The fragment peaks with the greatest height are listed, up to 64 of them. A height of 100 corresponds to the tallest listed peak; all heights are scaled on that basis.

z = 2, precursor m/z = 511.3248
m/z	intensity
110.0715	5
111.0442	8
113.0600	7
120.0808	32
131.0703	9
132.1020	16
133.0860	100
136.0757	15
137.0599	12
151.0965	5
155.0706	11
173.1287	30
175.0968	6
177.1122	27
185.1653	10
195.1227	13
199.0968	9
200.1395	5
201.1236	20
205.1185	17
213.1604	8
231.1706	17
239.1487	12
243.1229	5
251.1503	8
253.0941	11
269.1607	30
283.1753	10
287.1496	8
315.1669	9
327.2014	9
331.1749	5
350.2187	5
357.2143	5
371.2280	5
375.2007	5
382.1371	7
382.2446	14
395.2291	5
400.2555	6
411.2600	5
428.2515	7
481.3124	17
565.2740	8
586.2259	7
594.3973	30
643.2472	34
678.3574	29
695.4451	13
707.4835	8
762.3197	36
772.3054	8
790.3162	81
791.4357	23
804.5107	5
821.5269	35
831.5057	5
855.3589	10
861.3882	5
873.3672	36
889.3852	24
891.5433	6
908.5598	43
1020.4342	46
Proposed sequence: ISNLIVLHL, 0.75 / ISNLLVLHL, 0.25
Assignments, taking the likeliest candidate:
110.0715	5	H immonium
111.0442	8	unassigned
113.0600	7	unassigned
120.0808	32	unassigned
131.0703	9	unassigned
132.1020	16	y1
133.0860	100	unassigned
136.0757	15	unassigned
137.0599	12	unassigned
151.0965	5	unassigned
155.0706	11	unassigned
173.1287	30	a2
175.0968	6	unassigned
177.1122	27	unassigned
185.1653	10	unassigned
195.1227	13	unassigned
199.0968	9	unassigned
200.1395	5	unassigned
201.1236	20	b2
205.1185	17	unassigned
213.1604	8	unassigned
231.1706	17	unassigned
239.1487	12	unassigned
243.1229	5	unassigned
251.1503	8	y2-18
253.0941	11	unassigned
269.1607	30	y2
283.1753	10	unassigned
287.1496	8	unassigned
315.1669	9	b3
327.2014	9	unassigned
331.1749	5	unassigned
350.2187	5	int VLH
357.2143	5	unassigned
371.2280	5	unassigned
375.2007	5	unassigned
382.1371	7	unassigned
382.2446	14	y3
395.2291	5	unassigned
400.2555	6	a4
411.2600	5	unassigned
428.2515	7	b4
481.3124	17	y4
565.2740	8	unassigned
586.2259	7	unassigned
594.3973	30	y5
643.2472	34	unassigned
678.3574	29	unassigned
695.4451	13	unassigned
707.4835	8	y6
762.3197	36	unassigned
772.3054	8	unassigned
790.3162	81	unassigned
791.4357	23	unassigned
804.5107	5	unassigned
821.5269	35	y7
831.5057	5	unassigned
855.3589	10	unassigned
861.3882	5	unassigned
873.3672	36	unassigned
889.3852	24	unassigned
891.5433	6	unassigned
908.5598	43	y8
1020.4342	46	unassigned
Further peaks fit a co-eluting peptide: DHEGFGFVL, 2+, precursor 510.74. Ions: y2 (231.1706); b2 (253.0941); b3 (382.1371); b5 (586.2259); b6 (643.2472); b7 (790.3162); b8 (889.3852)

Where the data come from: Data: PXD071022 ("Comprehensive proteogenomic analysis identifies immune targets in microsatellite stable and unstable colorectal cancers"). Biological source: Homo sapiens. Recorded for this sample: material: primary tumor tissue (colon); clinical group: colorectal adenocarcinoma; extract: HLA class I peptides (W6/32 immunoprecipitation). Enzyme: none (no digestion step). What were the spectra measured on? Orbitrap Ascend.